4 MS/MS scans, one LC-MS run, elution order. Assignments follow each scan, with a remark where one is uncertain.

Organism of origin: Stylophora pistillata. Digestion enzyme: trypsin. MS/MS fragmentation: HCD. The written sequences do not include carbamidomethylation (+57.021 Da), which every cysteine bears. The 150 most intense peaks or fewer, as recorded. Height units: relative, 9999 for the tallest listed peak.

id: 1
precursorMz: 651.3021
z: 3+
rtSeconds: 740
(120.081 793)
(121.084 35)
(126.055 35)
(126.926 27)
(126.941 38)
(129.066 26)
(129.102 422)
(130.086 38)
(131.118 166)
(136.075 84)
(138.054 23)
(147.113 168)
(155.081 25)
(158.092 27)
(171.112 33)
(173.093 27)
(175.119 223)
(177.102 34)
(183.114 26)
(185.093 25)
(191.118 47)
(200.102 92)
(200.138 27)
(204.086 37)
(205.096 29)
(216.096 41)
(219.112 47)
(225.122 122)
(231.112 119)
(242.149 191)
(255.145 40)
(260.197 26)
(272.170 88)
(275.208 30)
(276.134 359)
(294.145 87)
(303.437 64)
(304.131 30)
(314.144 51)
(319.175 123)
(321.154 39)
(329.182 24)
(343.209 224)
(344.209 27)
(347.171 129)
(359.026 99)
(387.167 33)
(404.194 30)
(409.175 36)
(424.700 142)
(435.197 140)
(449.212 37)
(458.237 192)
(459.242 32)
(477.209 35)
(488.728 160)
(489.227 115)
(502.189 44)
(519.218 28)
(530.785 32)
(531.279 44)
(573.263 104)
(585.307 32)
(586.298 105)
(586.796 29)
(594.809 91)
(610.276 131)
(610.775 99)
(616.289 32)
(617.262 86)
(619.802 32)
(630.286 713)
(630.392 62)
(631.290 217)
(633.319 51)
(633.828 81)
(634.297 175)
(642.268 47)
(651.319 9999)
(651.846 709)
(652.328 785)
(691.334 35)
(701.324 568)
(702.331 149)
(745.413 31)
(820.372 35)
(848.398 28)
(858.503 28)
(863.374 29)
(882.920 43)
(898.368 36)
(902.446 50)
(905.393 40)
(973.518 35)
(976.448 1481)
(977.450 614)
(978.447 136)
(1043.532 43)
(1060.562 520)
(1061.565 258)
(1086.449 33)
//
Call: unknown

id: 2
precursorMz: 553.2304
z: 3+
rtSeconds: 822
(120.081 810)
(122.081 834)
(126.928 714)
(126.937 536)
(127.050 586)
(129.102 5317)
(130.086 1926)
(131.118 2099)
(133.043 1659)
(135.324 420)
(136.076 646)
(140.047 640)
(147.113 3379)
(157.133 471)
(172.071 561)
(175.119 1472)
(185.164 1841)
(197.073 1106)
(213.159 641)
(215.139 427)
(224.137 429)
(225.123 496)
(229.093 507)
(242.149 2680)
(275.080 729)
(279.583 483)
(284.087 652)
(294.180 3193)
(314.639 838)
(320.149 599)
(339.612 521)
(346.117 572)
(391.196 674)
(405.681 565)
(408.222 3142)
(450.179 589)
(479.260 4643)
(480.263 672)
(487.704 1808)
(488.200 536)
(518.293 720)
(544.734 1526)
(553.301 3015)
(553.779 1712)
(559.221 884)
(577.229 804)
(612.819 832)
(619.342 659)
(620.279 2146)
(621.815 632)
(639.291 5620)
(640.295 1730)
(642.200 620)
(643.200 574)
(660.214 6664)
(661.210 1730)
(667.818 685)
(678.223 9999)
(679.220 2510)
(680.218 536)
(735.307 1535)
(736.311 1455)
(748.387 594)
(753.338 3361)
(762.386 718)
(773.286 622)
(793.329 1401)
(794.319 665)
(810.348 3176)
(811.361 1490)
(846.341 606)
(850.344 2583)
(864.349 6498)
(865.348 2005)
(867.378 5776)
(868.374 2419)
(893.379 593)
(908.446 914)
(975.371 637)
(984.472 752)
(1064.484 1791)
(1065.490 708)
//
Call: unknown

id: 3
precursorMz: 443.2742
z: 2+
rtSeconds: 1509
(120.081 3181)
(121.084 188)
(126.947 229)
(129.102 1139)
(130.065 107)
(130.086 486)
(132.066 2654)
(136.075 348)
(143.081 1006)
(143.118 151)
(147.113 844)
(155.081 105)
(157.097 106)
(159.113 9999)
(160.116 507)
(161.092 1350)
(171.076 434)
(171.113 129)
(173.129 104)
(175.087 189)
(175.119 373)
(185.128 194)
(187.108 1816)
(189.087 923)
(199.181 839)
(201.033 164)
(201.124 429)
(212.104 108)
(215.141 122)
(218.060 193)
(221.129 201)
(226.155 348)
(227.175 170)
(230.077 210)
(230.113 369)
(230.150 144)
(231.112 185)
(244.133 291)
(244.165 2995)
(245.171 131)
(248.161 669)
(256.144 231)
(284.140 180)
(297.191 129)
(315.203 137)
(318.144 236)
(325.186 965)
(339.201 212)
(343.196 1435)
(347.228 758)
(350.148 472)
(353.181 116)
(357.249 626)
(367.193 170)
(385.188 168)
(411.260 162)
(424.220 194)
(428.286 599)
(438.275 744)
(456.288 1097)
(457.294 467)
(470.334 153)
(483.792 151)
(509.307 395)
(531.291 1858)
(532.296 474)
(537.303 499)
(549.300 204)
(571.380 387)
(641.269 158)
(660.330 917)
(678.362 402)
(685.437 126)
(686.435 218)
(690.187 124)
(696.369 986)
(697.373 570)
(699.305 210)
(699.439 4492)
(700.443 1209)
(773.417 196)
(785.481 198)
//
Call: SVGATILPK - very strong, 98%
Theoretical neutral mass: 884.5331 Da; Error: +0.8 ppm; Backbone bonds with an ion: 6 of 8
Marked peaks:
y1-H2O: 129.102
y1-NH3: 130.086
y1: 147.113
internal VG: 157.097
a2: 159.113
a2 iso1: 160.116
b2: 187.108
internal IL-CO: 199.181
internal GAT-H2O: 212.104
internal TI: 215.141
y2-H2O: 226.155
internal IL: 227.175
internal GAT: 230.113
y2: 244.165
y2 iso1: 245.171
internal GATI: 343.196
y3: 357.249
y4: 470.334
y5: 571.380
y7: 699.439
y7 iso1: 700.443

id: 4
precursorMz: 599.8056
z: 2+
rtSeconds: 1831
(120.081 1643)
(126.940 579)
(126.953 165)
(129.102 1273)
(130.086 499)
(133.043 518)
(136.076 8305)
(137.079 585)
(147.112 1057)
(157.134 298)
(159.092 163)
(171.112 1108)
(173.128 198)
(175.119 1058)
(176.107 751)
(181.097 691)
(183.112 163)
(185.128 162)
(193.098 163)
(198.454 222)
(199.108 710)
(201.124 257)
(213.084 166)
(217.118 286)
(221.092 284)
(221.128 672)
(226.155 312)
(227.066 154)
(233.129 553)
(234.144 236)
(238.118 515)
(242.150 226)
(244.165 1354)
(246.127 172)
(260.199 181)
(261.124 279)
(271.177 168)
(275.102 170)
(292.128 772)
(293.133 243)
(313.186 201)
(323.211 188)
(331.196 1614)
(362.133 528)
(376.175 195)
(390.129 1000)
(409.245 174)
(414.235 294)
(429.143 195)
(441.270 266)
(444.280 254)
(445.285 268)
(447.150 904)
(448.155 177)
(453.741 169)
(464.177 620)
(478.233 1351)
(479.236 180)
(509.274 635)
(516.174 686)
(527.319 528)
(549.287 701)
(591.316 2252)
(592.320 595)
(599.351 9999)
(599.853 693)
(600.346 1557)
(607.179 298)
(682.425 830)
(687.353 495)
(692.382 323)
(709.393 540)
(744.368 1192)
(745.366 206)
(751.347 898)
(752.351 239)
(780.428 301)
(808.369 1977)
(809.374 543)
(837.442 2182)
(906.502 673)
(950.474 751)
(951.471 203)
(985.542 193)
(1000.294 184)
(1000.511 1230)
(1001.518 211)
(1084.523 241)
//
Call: TPYGASIFQSK - strong, 90%
Theoretical neutral mass: 1197.6030 Da; Error: -5.3 ppm; Backbone bonds with an ion: 8 of 10
Marked peaks:
imm(F): 120.081
y1-H2O: 129.102
y1-NH3: 130.086
imm(Y): 136.076
imm(Y) iso1: 137.079
y1: 147.112
a2: 171.112
b2-H2O: 181.097
b2: 199.108
y2-NH3: 217.118
y2: 234.144
internal YGA: 292.128
internal YGA iso1: 293.133
y4: 509.274
y10 2+: 549.287
y6: 709.393
y7: 780.428
y8: 837.442
y9: 1000.511
y9 iso1: 1001.518